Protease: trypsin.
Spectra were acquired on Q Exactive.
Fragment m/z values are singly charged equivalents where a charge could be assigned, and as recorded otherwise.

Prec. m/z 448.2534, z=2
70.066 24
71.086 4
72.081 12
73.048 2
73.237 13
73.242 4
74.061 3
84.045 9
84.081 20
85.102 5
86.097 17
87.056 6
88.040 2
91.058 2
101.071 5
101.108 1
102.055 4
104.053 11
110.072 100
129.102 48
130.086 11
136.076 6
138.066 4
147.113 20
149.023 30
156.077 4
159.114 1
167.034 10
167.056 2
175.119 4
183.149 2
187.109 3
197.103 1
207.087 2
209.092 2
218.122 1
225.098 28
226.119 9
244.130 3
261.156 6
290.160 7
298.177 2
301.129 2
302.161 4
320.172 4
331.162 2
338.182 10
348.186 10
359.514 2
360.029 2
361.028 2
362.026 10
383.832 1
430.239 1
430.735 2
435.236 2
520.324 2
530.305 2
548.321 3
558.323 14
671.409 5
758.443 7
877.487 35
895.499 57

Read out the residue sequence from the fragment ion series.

In neutral form, the 2+ precursor at m/z 448.2534 has a mass of 894.492 Da.

y series, C-terminal end first, starting from the mass of water plus a proton (19.018):
y1 147.113: +128.095 = K
y2 261.156: +114.043 = N
y3 348.186: +87.030 = S
y5 558.323: +210.137 = a gap that could be L/I + P
y6 671.409: +113.086 = L/I
y7 758.443: +87.034 = S
From the last y ion up to MH+: 137.06 = H

b ladder, starting at 1.007 for a proton, read from the N-terminus:
b2 225.098: +224.091 = a gap that could be H + S
b3 338.182: +113.084 = L/I
b4 435.236: +97.054 = P
b5 548.321: +113.085 = L/I
Last b -> MH+ - H2O (whole peptide): 329.17 = a gap that this step does not resolve

Calculated mass 894.492 Da; matched peptide HSLPISNK. These steps cannot tell L from I.

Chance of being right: 99%
Fragment ions:
110.072,imm. H
895.499,p
129.102,y1-H2O
225.098,b2
70.066,imm. P
84.081,imm. K-NH3
147.113,y1
86.097,imm. L/I
558.323,y5
130.086,y1-NH3
348.186,y3
338.182,b3
758.443,y7
87.056,imm. N
261.156,y2
671.409,y6
320.172,b3-H2O
244.130,y2-NH3
548.321,b5
207.087,b2-H2O
520.324,a5
331.162,y3-NH3
298.177,SLP internal
530.305,b5-H2O
435.236,b4
101.108,imm. K
218.122,b4(2+)
197.103,a2